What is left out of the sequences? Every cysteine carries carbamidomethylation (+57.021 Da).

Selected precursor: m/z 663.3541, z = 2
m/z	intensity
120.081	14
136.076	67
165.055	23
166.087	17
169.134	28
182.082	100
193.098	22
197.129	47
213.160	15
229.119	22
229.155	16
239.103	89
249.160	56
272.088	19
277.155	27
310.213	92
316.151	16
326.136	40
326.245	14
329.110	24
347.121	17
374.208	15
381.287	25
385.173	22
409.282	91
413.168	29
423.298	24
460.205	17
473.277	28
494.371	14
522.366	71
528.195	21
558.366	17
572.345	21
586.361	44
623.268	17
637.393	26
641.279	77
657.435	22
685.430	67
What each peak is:
182.082 y1 +Y
239.103 y2 +G
326.136 y3 +S
413.168 y4 +S
528.195 y5 +D
641.279 y6 +I
277.155 b2 +LY
374.208 b3 +P
473.277 b4 +V
586.361 b5 +L
685.430 b6 +V
623.268 y6-18
249.160 a2
558.366 a5
657.435 a6
169.134 int PV-28
197.129 int PV
213.160 int VL
229.119 int ID
310.213 int PVL
316.151 int IDS
326.245 int LVI
347.121 int DSSG
409.282 int PVLV
522.366 int PVLVI
637.393 int PVLVID
136.076 immonium Y
Best hit: LYPVLVIDSSGY
Probability: 99%
PTMs: none
Elemental formula: C63H96N12O19
Theoretical neutral mass: 1324.6915 Da
Share of listed intensity explained: 82%
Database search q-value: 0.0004
Source protein: Polymeric immunoglobulin receptor (PIGR, P01833)
Residues: 171-182
Measured neutral mass: 1324.694 Da
Cleavage: one end was not made by the enzyme

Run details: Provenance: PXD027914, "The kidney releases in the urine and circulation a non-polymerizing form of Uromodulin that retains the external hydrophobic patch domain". The biological material was derived from Homo sapiens. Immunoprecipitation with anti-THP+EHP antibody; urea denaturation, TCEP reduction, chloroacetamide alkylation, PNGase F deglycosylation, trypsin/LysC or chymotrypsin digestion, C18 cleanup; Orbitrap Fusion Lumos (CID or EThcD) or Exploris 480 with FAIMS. The sample: method: Orbitrap Fusion Lumos, chymotrypsin digest, EThcD. Digested with chymotrypsin. Fragmentation technique: HCD.